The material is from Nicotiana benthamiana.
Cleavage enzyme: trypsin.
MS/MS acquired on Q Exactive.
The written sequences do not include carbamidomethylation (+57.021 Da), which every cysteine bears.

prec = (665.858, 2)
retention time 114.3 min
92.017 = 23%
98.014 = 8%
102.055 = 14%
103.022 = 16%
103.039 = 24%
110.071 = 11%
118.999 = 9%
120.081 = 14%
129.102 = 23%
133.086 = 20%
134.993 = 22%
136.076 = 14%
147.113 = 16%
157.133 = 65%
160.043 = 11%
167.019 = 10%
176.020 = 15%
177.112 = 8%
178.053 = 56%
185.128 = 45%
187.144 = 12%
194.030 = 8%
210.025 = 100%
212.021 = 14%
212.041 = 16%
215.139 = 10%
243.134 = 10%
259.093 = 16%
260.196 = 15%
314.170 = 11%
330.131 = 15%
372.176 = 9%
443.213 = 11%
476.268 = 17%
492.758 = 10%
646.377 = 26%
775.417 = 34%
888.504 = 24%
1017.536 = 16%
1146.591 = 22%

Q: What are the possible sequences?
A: ALEEIEGITDLK
Match probability: 99%

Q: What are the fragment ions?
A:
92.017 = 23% ?
98.014 = 8% ?
102.055 = 14% immonium E
103.022 = 16% ?
103.039 = 24% ?
110.071 = 11% ?
118.999 = 9% ?
120.081 = 14% ?
129.102 = 23% y1-H2O
133.086 = 20% ?
134.993 = 22% ?
136.076 = 14% ?
147.113 = 16% y1
157.133 = 65% a2
160.043 = 11% ?
167.019 = 10% ?
176.020 = 15% ?
177.112 = 8% ?
178.053 = 56% ?
185.128 = 45% b2
187.144 = 12% ?
194.030 = 8% ?
210.025 = 100% ?
212.021 = 14% ?
212.041 = 16% ?
215.139 = 10% ?
243.134 = 10% ?
259.093 = 16% ?
260.196 = 15% y2
314.170 = 11% b3
330.131 = 15% ?
372.176 = 9% internal LEE
443.213 = 11% b4
476.268 = 17% y4
492.758 = 10% ?
646.377 = 26% y6
775.417 = 34% y7
888.504 = 24% y8
1017.536 = 16% y9
1146.591 = 22% y10

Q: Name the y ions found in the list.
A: y1, y2, y4, y6, y7, y8, y9 and y10.

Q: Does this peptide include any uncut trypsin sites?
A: The peptide contains none.

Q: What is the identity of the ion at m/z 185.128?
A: m/z 185.128 is due to b2, that is, the first 2 residues (AL), charge 1+.

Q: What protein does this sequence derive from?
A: Uncharacterized protein LOC104234857 (LOC104234857, A0A1U7XJX7, Nicotiana sylvestris), residues 124 to 135 (other genes whose proteins hold it: 2).